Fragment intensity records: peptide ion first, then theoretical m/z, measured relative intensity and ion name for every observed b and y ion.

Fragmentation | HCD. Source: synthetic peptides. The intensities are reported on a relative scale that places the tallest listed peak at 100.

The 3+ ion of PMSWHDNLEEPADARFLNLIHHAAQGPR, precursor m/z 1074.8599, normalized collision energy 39
850.976 : 100 y15++
316.133 : 65 b3
229.101 : 42 b2
736.385 : 38 y7
873.444 : 34 y8
992.535 : 28 y18++
175.119 : 26 y1
599.326 : 26 y6
1235.141 : 20 y22++
528.289 : 17 y5
737.407 : 14 y13++
986.528 : 12 y9
1099.612 : 12 y10
639.271 : 12 b5
754.298 : 11 b6
329.193 : 11 y3
1292.654 : 11 y23++
502.212 : 8 b4
272.172 : 7 y2

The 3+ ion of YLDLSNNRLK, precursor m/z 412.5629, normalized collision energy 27
480.267 : 100 y8++
536.809 : 55 y9++
731.416 : 44 y6
422.754 : 39 y7++
366.212 : 24 y6++
644.384 : 13 y5
277.155 : 7 b2
530.341 : 6 y4
147.113 : 6 y1
844.500 : 5 y7
959.527 : 4 y8
392.182 : 3 b3
322.696 : 2 y5++
260.197 : 2 y2
416.298 : 2 y3
505.266 : 1 b4

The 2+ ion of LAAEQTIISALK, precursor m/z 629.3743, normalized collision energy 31
185.128 : 100 b2
1073.620 : 73 y10
745.482 : 60 y7
873.540 : 56 y8
1002.583 : 39 y9
418.266 : 37 y4
256.166 : 35 b3
531.350 : 34 y5
147.113 : 24 y1
644.434 : 24 y6
1144.657 : 21 y11
260.197 : 13 y2
385.208 : 13 b4
331.234 : 10 y3
927.515 : 10 b9
437.274 : 9 y8++
513.267 : 6 b5
501.795 : 5 y9++
614.314 : 5 b6
537.314 : 5 y10++
572.832 : 3 y11++
727.398 : 3 b7

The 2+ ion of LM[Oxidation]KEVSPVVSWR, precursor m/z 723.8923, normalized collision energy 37
830.452 : 100 y7
929.520 : 97 y8
1058.563 : 79 y9
743.420 : 72 y6
175.119 : 69 y1
1186.658 : 51 y10
518.264 : 37 b4
448.230 : 22 y3
261.127 : 22 b2
593.833 : 12 y10++
547.299 : 11 y4
361.198 : 7 y2
617.333 : 4 b5
704.365 : 3 b6

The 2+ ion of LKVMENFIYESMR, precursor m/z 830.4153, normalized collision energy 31
1319.576 : 100 y10
1418.644 : 92 y11
1188.535 : 63 y9
242.186 : 60 b2
1059.493 : 50 y8
685.297 : 38 y5
341.255 : 36 b3
945.450 : 33 y7
798.381 : 32 y6
773.873 : 28 y12++
393.191 : 20 y3
522.234 : 14 y4
175.119 : 10 y1
601.338 : 4 b5
472.295 : 3 b4
862.449 : 3 b7
306.159 : 3 y2

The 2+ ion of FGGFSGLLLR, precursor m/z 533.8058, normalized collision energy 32
658.425 : 100 y6
919.536 : 78 y9
862.515 : 60 y8
571.393 : 45 y5
205.097 : 43 b2
262.119 : 43 b3
805.493 : 22 y7
401.287 : 13 y3
175.119 : 11 y1
514.371 : 8 y4
288.203 : 8 y2
409.187 : 2 b4
496.219 : 2 b5
403.250 : 1 y7++
666.325 : 1 b7
329.716 : 1 y6++

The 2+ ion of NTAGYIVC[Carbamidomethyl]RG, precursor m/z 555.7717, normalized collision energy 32
824.408 : 100 y7
895.445 : 85 y8
604.324 : 51 y5
216.098 : 48 b2
491.239 : 42 y4
767.387 : 25 y6
392.171 : 14 y3
344.156 : 7 b4
287.135 : 6 b3
232.140 : 4 y2
507.220 : 2 b5
996.493 : 2 y9
384.197 : 1 y6++
302.665 : 1 y5++
620.304 : 1 b6

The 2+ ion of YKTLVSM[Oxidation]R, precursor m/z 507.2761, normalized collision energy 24
722.387 : 100 y6
292.166 : 58 b2
621.339 : 22 y5
425.744 : 21 y7++
508.255 : 20 y4
409.186 : 13 y3
393.213 : 11 b3
506.297 : 5 b4
605.366 : 5 b5
175.119 : 1 y1
850.482 : 1 y7
322.154 : 1 y2
692.398 : 1 b6
839.433 : 1 b7
361.697 : 1 y6++

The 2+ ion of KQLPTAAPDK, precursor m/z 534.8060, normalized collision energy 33
699.367 : 100 y7
359.193 : 99 y3
812.451 : 44 y8
370.245 : 36 b3
430.230 : 22 y4
710.420 : 17 b7
147.113 : 17 y1
940.510 : 15 y9
257.161 : 13 b2
262.140 : 13 y2
501.267 : 10 y5
350.187 : 8 y7++
602.314 : 7 y6
922.499 : 7 b9
639.382 : 5 b6
461.753 : 3 b9++
568.345 : 1 b5
467.298 : 1 b4
406.729 : 1 y8++
807.472 : 1 b8
355.713 : 1 b7++
320.195 : 1 b6++

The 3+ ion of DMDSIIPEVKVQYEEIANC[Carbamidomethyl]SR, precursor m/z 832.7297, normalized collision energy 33
911.444 : 100 y15++
1269.553 : 54 y10
247.075 : 46 b2
449.134 : 45 b4
1368.621 : 45 y11
607.262 : 40 y5
1141.494 : 38 y9
967.986 : 32 y16++
362.102 : 31 b3
978.431 : 28 y8
720.346 : 24 y6
849.388 : 23 y7
748.862 : 21 y12++
562.218 : 20 b5
536.225 : 19 y4
798.396 : 19 y13++
1496.716 : 15 y12
175.119 : 9 y1
422.182 : 7 y3
675.302 : 6 b6
1125.557 : 5 y19++
262.151 : 5 y2
1068.044 : 5 y18++
1595.785 : 3 y13
1821.880 : 3 y15
862.917 : 3 y14++
1355.688 : 2 b12
1024.528 : 2 y17++

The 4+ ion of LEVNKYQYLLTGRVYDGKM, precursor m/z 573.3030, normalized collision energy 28
683.359 : 100 y17+++
243.134 : 44 b2
726.373 : 41 y18+++
650.336 : 32 y16+++
570.298 : 25 y10++
626.840 : 15 y11++
853.932 : 12 y14++
335.175 : 11 y3
708.371 : 11 y12++
150.058 : 11 y1
513.755 : 11 y9++
612.322 : 7 y15+++
772.401 : 6 y13++
917.980 : 5 y15++
1038.526 : 4 b8
342.202 : 4 b3
438.235 : 4 b7++
519.766 : 4 b8++
875.462 : 4 b7
463.232 : 3 y8++
925.456 : 3 y8
1026.504 : 2 y9
472.583 : 2 y12+++

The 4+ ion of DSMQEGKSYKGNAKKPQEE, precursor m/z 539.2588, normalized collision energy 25
651.323 : 100 y17+++
607.643 : 39 y16+++
203.066 : 16 b2
680.334 : 13 y18+++
669.658 : 12 b18+++
564.957 : 12 y15+++
521.942 : 9 y14+++
148.060 : 8 y1
646.336 : 3 y11++
551.607 : 3 b15+++
564.804 : 3 y10++
630.309 : 2 y5
626.644 : 2 b17+++
689.852 : 2 y12++
500.757 : 2 y9++
460.237 : 1 y12+++
334.107 : 1 b3
462.165 : 1 b4